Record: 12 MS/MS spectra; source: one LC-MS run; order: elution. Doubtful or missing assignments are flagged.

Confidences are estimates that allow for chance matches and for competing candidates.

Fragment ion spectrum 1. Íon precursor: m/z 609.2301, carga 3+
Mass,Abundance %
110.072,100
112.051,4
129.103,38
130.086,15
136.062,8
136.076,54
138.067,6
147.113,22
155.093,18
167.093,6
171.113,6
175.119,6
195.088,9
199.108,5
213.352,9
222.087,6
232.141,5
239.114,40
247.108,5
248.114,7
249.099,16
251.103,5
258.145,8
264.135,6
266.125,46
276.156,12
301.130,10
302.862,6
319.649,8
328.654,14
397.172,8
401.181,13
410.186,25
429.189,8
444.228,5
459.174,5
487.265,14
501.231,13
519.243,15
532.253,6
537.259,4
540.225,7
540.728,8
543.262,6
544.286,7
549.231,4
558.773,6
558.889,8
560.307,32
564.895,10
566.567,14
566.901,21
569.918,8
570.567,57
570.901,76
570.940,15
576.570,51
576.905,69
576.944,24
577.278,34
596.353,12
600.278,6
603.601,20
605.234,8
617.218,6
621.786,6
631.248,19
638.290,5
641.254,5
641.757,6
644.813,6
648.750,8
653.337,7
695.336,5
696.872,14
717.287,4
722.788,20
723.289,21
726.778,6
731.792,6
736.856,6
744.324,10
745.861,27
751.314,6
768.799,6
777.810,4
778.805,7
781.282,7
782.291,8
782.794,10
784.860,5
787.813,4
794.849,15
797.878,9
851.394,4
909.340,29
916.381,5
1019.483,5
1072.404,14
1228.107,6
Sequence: HQYSDYDYHSSS(ph)EK 50% / HQYSDYDYHS(ph)SSEK 25% / HQYSDYDYHSS(ph)SEK 25%
Organism: Homo sapiens | Measured neutral mass: 1824.668 Da
Annotated peaks (best match):
- H immonium, 110.072
- parent-H3PO4+++ isotope, 576.905
- Y immonium, 136.076
- parent-H3PO4+++, 576.570
- b2, 266.125
- y1-H2O, 129.103
- b7, 909.340
- y7-H3PO4++, 410.186
- y1, 147.113
- b5, 631.248
- b2-NH3, 249.099
- y5-H3PO4, 519.243
- y1-NH3, 130.086
- b8, 1072.404
- y6-H3PO4++, 328.654
- y2, 276.156
- b3, 429.189
- b9++, 605.234
- y2-H2O, 258.145
- b10++, 648.750
- b2-H2O, 248.114
- b12-H3PO4++, 726.778
- y5, 617.218
- y12-H3PO4++, 731.792
- y7++, 459.174
- y9-H3PO4++, 549.231

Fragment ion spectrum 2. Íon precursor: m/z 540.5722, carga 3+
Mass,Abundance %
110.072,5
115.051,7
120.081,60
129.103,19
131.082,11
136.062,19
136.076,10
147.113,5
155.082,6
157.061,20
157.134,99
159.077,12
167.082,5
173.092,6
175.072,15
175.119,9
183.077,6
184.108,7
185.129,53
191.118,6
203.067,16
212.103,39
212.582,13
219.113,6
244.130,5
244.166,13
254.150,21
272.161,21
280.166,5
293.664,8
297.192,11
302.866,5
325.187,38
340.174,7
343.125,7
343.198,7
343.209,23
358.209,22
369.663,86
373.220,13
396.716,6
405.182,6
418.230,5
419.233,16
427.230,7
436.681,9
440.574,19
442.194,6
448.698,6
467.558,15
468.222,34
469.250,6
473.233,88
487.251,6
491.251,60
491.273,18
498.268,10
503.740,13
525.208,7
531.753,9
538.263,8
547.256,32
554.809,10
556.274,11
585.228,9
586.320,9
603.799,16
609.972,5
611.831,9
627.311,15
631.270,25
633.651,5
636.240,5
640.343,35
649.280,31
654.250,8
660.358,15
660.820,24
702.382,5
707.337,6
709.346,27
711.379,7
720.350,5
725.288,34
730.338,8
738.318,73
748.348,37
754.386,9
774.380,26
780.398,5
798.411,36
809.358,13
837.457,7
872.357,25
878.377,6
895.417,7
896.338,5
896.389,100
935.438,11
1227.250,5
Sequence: KDSGSSSVFAES(ph)PGGK 99%
Theoretical neutral mass: 1618.6876 Da | Organism: Homo sapiens | Measured neutral mass: 1618.695 Da
Annotated peaks:
- F immonium, 120.081
- b8, 748.348
- y7, 725.288
- b7, 649.280
- y8-H3PO4, 774.380
- b7-H2O, 631.270
- y8, 872.357
- y4, 358.209
- y1-H2O, 129.103
- y7-H3PO4, 627.311
- y6-H3PO4, 556.274
- y3++, 131.082
- y8++, 436.681
- y6, 654.250
- b8-H2O, 730.338
- y5, 525.208
- y5-H3PO4, 427.230
- b9, 895.417
- a8, 720.350
- y1, 147.113
- b2, 244.130
- y6-H2O, 636.240

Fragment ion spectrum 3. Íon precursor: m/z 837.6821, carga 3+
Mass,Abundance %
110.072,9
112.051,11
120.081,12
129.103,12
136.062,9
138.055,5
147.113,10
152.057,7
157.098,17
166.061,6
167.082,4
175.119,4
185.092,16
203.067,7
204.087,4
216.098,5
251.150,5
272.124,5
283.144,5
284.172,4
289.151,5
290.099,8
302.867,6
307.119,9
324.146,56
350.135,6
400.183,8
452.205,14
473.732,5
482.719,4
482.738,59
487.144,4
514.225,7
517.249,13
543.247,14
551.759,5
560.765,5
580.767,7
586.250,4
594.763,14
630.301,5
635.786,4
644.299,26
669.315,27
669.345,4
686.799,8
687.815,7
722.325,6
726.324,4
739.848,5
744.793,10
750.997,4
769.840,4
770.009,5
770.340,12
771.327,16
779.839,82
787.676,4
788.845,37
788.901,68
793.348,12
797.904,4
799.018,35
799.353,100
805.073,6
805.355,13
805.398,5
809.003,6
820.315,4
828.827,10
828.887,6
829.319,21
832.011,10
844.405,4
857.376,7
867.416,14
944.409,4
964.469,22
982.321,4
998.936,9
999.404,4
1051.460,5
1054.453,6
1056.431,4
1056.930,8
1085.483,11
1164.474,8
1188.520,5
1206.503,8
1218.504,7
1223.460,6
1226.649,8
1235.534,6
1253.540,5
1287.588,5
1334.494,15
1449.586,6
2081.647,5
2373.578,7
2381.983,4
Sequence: SPSQNSQQSFDSSS(ph)PPTPQC(cam)HK 95%
Theoretical neutral mass: 2510.0169 Da | Organism: Homo sapiens | Measured neutral mass: 2510.024 Da
Annotated peaks:
- y8++, 482.738
- y5, 669.315
- y8, 964.469
- a2, 157.098
- b2, 185.092
- y7, 867.416
- y9-H3PO4++, 517.249
- F immonium, 120.081
- y1-H2O, 129.103
- parent-NH3+++, 832.011
- y1, 147.113
- H immonium, 110.072
- b11, 1206.503
- b4, 400.183
- y18++ isotope, 1056.930
- int. DSS, 290.099
- b8, 857.376
- y10, 1218.504
- b5, 514.225
- int. SFD, 350.135
- b14-H3PO4, 1449.586
- y10-H3PO4++, 560.765
- b3, 272.124
- y8-H2O++, 473.732
- b9, 944.409
- y2, 284.172
- b2-H2O, 167.082
- y17++, 999.404
- y18++, 1056.431

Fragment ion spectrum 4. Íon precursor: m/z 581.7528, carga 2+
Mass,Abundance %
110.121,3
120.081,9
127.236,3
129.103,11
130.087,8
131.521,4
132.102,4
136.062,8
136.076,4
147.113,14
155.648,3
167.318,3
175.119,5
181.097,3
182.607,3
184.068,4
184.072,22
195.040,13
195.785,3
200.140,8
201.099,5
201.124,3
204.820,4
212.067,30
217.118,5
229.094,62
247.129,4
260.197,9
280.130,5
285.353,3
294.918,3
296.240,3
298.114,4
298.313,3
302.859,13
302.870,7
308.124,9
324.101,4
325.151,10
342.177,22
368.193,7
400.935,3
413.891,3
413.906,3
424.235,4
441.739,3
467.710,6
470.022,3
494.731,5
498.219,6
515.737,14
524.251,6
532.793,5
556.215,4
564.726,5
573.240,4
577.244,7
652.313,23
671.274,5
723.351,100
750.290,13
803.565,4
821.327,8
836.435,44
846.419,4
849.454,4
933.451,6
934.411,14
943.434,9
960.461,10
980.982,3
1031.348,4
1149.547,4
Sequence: NNLAS(ph)C(cam)YLK 99%
Theoretical neutral mass: 1161.4890 Da | Measured neutral mass: 1161.491 Da
Annotated peaks:
- y6-H3PO4, 723.351
- b2, 229.094
- y7-H3PO4, 836.435
- b2-NH3, 212.067
- y5-H3PO4, 652.313
- b3, 342.177
- y1, 147.113
- y7, 934.411
- y5, 750.290
- y1-H2O, 129.103
- b3-NH3, 325.151
- y2, 260.197
- y6, 821.327
- y1-NH3, 130.087
- y7++, 467.710
- a2, 201.099
- int. C(cam)Y, 324.101
- Y immonium, 136.076
- parent-NH3++, 573.240

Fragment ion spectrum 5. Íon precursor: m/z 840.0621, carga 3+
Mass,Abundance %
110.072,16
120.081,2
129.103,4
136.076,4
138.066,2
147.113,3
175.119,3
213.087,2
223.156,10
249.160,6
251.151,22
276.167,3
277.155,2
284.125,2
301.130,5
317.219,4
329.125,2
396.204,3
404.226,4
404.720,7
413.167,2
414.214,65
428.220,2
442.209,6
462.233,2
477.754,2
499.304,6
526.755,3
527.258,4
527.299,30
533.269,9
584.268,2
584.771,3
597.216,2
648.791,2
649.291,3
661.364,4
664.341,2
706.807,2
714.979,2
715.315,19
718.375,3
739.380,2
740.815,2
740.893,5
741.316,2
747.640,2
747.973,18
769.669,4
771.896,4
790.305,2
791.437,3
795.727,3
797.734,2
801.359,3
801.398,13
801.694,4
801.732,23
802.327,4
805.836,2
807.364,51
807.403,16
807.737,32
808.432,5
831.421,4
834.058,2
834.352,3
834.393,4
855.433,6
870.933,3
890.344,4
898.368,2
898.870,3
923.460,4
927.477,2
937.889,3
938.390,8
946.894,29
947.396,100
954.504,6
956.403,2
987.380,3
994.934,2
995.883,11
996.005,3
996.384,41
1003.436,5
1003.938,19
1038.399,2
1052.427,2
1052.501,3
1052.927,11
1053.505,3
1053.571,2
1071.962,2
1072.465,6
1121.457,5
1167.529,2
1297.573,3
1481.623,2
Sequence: S(ph)SSSVHLMEPQTTVVHNATDGIK 45% / SSSS(ph)VHLMEPQTTVVHNATDGIK 20% / SSS(ph)SVHLMEPQTTVVHNATDGIK 15% / SS(ph)SSVHLMEPQTTVVHNATDGIK 10%
Organism: Homo sapiens | Measured neutral mass: 2517.164 Da
Annotated peaks (best match):
- parent-H3PO4+++ isotope, 807.737
- H immonium, 110.072
- parent-H3PO4+++, 807.403
- y9, 954.504
- y8, 855.433
- y14++, 740.893
- y1-H2O, 129.103
- y3, 317.219
- parent-NH3+++, 834.393
- y18++, 996.005
- y7, 718.375
- y1, 147.113
- y16++, 870.933
- b20-H3PO4++, 1052.501
- b9, 1038.399
- y17++, 927.477
- y9++, 477.754
- y8++, 428.220
- parent-H2O+++, 834.058
- y10, 1053.571

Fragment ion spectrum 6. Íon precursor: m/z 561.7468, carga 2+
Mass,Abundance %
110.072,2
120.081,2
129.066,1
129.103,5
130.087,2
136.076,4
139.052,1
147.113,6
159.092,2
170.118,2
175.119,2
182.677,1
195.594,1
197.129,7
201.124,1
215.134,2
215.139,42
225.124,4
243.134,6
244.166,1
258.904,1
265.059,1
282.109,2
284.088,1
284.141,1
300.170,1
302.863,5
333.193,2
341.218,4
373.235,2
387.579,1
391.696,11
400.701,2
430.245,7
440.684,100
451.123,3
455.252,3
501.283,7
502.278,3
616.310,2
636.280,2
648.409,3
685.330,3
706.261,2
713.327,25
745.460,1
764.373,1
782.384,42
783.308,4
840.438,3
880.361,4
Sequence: EIPS(ph)DAPWK 99%
Theoretical neutral mass: 1121.4794 Da | Organism: Homo sapiens | Measured neutral mass: 1121.479 Da
Annotated peaks:
- y7++, 440.684
- a2, 215.139
- y7-H3PO4, 782.384
- y7-H3PO4++, 391.696
- y4, 501.283
- y3, 430.245
- y1, 147.113
- b2, 243.134
- y1-H2O, 129.103
- y7, 880.361
- y6, 783.308
- b2-H2O, 225.124
- int. PS(ph)DA, 451.123
- y6-H3PO4, 685.330
- y2, 333.193
- y5, 616.310
- y1-NH3, 130.087
- W immonium, 159.092
- int. PS(ph), 265.059
- int. PW, 284.141

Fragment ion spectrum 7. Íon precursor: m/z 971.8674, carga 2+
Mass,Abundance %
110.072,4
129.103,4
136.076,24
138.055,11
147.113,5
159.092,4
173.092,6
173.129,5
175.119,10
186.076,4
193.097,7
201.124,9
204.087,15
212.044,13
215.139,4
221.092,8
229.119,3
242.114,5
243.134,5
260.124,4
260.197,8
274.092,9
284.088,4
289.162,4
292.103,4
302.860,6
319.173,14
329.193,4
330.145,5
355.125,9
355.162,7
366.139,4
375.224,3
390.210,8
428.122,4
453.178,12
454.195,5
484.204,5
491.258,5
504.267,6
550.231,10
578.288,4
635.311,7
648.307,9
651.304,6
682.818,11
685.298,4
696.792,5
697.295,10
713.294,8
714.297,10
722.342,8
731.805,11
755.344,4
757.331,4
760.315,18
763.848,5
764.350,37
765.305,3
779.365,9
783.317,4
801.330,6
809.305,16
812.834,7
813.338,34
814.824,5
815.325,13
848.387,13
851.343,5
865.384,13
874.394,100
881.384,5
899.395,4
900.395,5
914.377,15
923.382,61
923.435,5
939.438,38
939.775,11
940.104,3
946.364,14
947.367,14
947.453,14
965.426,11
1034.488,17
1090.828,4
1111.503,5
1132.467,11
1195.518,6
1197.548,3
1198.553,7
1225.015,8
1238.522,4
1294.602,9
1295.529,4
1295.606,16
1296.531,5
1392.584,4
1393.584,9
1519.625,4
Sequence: GYYS(ph)PYSVS(ph)GSGSTAGSR 99%
Theoretical neutral mass: 1941.7183 Da | Organism: Homo sapiens | Measured neutral mass: 1941.720 Da
Annotated peaks:
- Y immonium, 136.076
- y12-H3PO4, 1034.488
- y10 isotope, 947.367
- y3, 319.173
- y11-H3PO4, 947.453
- y10, 946.364
- y10-H3PO4, 848.387
- b4-H3PO4, 453.178
- y12, 1132.467
- y1, 175.119
- b5-H3PO4, 550.231
- y14-H3PO4, 1294.602
- y9, 779.365
- b6-H3PO4, 713.294
- b2, 221.092
- y4, 390.210
- y8, 722.342
- y16-H3PO4++, 812.834
- y7, 635.311
- a2, 193.097
- y5, 491.258
- int. STA-H2O, 242.114
- b8-H3PO4 isotope, 900.395
- y14++, 696.792
- y13 isotope, 1296.531
- b8-H3PO4, 899.395
- int. STA, 260.124
- int. YS(ph)P, 428.122
- y13, 1295.529
- y14, 1392.584
- y6, 578.288
- y13-H3PO4, 1197.548

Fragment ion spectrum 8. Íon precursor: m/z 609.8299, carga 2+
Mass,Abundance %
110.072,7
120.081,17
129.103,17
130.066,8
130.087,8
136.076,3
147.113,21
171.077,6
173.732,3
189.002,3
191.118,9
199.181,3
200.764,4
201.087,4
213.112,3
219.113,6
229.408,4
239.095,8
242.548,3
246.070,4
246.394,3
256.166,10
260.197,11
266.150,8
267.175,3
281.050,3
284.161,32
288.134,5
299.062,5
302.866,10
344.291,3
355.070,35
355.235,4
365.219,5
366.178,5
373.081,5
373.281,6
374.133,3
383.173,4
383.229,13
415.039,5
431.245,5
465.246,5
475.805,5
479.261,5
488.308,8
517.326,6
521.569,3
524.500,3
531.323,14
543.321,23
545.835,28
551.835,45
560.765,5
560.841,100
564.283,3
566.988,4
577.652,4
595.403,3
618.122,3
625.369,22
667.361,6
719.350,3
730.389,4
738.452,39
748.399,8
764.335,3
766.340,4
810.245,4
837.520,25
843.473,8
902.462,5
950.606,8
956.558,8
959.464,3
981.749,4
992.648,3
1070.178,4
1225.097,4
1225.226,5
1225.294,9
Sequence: ST(ph)LVLHDLLK 85% / S(ph)TLVLHDLLK 10%
Theoretical neutral mass: 1217.6421 Da | Measured neutral mass: 1217.645 Da
Annotated peaks (best match):
- parent-H3PO4++, 560.841
- y6, 738.452
- b3-H3PO4, 284.161
- y7, 837.520
- y5, 625.369
- y1, 147.113
- y1-H2O, 129.103
- b4-H3PO4, 383.229
- y2, 260.197
- b7-H3PO4, 748.399
- y8, 950.606
- y1-NH3, 130.087
- y4, 488.308
- H immonium, 110.072
- y3, 373.281
- b2-H3PO4, 171.077
- y9-H3PO4++, 517.326
- b8-H3PO4++, 431.245
- y8++, 475.805
- int. LHDL, 479.261
- b6++, 366.178
- int. VLHD, 465.246
- b8, 959.464

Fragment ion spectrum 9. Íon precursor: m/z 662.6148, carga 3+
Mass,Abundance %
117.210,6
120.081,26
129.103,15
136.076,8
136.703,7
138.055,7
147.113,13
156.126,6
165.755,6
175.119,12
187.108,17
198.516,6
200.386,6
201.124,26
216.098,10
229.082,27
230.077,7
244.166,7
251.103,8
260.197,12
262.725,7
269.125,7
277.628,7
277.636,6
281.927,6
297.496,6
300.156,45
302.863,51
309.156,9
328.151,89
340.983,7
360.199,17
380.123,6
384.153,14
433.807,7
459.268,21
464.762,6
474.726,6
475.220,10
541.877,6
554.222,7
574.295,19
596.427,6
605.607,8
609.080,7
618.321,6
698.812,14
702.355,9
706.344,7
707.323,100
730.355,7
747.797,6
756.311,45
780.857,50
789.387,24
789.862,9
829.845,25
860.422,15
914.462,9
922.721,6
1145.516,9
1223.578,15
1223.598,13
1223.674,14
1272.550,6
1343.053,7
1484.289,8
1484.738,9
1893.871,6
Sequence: (ac)-ADVFPGNDS(ph)TASQDVANR 60% / (ac)-ADVFPGNDST(ph)ASQDVANR 40%
Organism: Homo sapiens | Measured neutral mass: 1984.823 Da
Annotated peaks (best match):
- y14-H3PO4++, 707.323
- b3, 328.151
- y15-H3PO4++, 780.857
- a3, 300.156
- y14++, 756.311
- b2, 229.082
- F immonium, 120.081
- y15++, 829.845
- y7, 789.387
- y4, 459.268
- y5, 574.295
- y3, 360.199
- y8, 860.422
- int. PGND, 384.153
- y1, 175.119
- int. SQ, 216.098
- b4, 475.220
- y6, 702.355
- y11-H3PO4, 1145.516
- int. PGN, 269.125
- int. ND, 230.077
- y14-NH3++, 747.797

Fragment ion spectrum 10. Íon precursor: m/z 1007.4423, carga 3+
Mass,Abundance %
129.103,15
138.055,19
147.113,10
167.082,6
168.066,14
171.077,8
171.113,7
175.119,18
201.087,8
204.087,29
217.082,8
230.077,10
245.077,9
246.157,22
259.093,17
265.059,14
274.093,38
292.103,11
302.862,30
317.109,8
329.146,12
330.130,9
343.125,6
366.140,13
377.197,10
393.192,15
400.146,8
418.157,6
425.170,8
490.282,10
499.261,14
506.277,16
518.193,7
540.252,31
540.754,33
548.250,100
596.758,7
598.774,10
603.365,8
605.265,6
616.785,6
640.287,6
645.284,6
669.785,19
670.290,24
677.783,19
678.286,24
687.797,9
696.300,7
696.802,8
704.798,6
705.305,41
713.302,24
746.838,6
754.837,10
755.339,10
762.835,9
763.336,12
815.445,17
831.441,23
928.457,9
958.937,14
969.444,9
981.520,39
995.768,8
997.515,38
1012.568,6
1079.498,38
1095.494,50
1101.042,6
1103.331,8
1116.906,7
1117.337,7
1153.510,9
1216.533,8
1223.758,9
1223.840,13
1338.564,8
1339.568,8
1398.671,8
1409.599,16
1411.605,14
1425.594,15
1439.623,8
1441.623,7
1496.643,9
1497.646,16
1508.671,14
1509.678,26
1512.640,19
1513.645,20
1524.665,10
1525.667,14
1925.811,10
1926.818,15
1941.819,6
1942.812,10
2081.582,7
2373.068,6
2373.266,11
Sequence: DMPHPLAGSSSEEAVGGDSTPS(ph)PDLLM(ox)AR 90%
Theoretical neutral mass: 3019.2940 Da | Organism: Homo sapiens | Measured neutral mass: 3019.305 Da
Annotated peaks:
- y9++, 548.250
- y9, 1095.494
- b14++, 705.305
- y9-H3PO4, 997.515
- b15 isotope, 1509.678
- b13++ isotope, 670.290
- y7, 831.441
- y2, 246.157
- y14 isotope, 1513.645
- b13++, 669.785
- y14, 1512.640
- y1, 175.119
- b14, 1409.599
- y4, 506.277
- b20 isotope, 1926.818
- y3, 393.192
- y9-H3PO4++, 499.261
- b15, 1508.671
- int. VGGD, 329.146
- y10++, 598.774
- b15++ isotope, 755.339
- int. GGD, 230.077
- b15++, 754.837
- b20, 1925.811
- int. EEA, 330.130
- b13 isotope, 1339.568
- b13, 1338.564
- b14-H2O++ isotope, 696.802
- int. GGDS, 317.109
- b14-H2O++, 696.300
- b12++, 605.265

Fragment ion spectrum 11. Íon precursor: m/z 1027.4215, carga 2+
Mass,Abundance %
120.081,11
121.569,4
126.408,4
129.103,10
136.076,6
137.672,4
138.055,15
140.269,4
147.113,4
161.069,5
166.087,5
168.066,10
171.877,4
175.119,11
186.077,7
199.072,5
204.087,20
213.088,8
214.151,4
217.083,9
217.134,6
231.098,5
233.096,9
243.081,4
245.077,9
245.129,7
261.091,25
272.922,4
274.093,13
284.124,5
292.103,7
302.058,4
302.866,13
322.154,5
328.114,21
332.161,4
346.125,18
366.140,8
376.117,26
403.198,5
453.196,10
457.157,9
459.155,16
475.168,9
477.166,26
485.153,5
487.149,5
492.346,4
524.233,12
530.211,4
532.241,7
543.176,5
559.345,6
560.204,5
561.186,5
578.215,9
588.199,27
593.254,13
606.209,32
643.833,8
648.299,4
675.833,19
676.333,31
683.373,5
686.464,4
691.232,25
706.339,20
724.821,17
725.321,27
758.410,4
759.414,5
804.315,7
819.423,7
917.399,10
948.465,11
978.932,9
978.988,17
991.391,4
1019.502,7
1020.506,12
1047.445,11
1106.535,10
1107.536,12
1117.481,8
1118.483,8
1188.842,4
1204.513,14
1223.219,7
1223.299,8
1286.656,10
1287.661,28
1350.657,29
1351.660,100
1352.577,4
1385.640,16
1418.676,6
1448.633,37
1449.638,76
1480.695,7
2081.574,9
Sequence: MEDTEPFSAELLS(ph)AMM(ox)R 95%
Theoretical neutral mass: 2052.8244 Da | Organism: Homo sapiens | Measured neutral mass: 2052.828 Da
Annotated peaks:
- y12, 1448.633
- b5, 606.209
- y12-H3PO4++ isotope, 676.333
- y12-H3PO4, 1350.657
- y12++ isotope, 725.321
- b5-H2O, 588.199
- b3, 376.117
- b4, 477.166
- b2, 261.091
- y5, 691.232
- int. EDT-H2O, 328.114
- y6-H3PO4, 706.339
- y12-H3PO4++, 675.833
- int. EDT, 346.125
- y12++, 724.821
- b4-H2O, 459.155
- y10, 1204.513
- y5-H3PO4, 593.254
- y10-H3PO4 isotope, 1107.536
- y4, 524.233
- y1, 175.119
- y8-H3PO4, 948.465
- F immonium, 120.081
- y3, 453.196
- y10-H3PO4, 1106.535
- y7, 917.399
- a2, 233.096
- a5, 578.215
- int. EDTE, 475.168
- y9 isotope, 1118.483
- y9, 1117.481
- y9-H3PO4, 1019.502
- y7-H3PO4, 819.423
- int. PFSAE, 532.241
- y6, 804.315
- y2, 322.154
- int. PFSA, 403.198
- int. PFS, 332.161
- b2-H2O, 243.081

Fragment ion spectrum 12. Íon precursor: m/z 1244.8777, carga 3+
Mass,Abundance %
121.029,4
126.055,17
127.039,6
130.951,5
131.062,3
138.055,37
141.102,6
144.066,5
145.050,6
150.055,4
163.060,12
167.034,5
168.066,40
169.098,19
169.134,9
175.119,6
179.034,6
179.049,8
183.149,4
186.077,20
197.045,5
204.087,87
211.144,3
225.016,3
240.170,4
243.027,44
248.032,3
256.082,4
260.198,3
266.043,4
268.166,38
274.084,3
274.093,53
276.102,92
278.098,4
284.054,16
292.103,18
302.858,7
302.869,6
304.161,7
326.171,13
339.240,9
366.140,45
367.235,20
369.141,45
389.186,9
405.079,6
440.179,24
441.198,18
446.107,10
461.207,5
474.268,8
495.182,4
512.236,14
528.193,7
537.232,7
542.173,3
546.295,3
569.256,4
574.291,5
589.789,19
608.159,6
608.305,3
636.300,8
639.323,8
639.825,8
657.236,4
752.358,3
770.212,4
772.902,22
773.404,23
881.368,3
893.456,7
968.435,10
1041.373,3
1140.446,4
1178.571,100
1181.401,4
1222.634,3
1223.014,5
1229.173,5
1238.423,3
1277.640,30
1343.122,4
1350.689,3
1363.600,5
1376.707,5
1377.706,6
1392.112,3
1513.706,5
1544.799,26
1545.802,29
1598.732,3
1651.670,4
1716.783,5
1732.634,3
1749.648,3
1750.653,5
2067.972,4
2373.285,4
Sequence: (pyro)-QEQAPVEDAGPT(ph)GANEDDSDVPAVVPLSEYDAVER 50% / (pyro)-QEQAPVEDAGPTGANEDDS(ph)DVPAVVPLSEYDAVER 40%
Organism: Homo sapiens | Measured neutral mass: 3731.611 Da
Annotated peaks (best match):
- y10, 1178.571
- b3, 369.141
- int. APV, 268.166
- y11, 1277.640
- y14 isotope, 1545.802
- y14, 1544.799
- b4, 440.179
- y14++ isotope, 773.404
- y14++, 772.902
- int. VPAV, 367.235
- y10++, 589.789
- int. PVED, 441.198
- int. PVEDA, 512.236
- int. PVE, 326.171
- y8, 968.435
- y11++ isotope, 639.825
- y11++, 639.323
- b6, 636.300
- y4, 474.268
- y2, 304.161
- b5, 537.232
- y1, 175.119
- y12 isotope, 1377.706
- y12, 1376.707
- int. PVEDAG, 569.256
- a6, 608.305
- y6, 752.358

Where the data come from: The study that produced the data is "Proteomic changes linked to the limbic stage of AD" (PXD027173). Sample source (organism): Homo sapiens. Cryostat sections lysed in SDS/DTT, alkylated, ethanol precipitated; lysines chemically acetylated with NAS-d3 for global/acetylome, or Fe(III)-IMAC phosphopeptide enrichment; tryptic digestion; nanoLC C18 on Q Exactive HF-X, top20 or top15 DDA. Digestion of the proteins employed trypsin. The peptide ions were fragmented by HCD.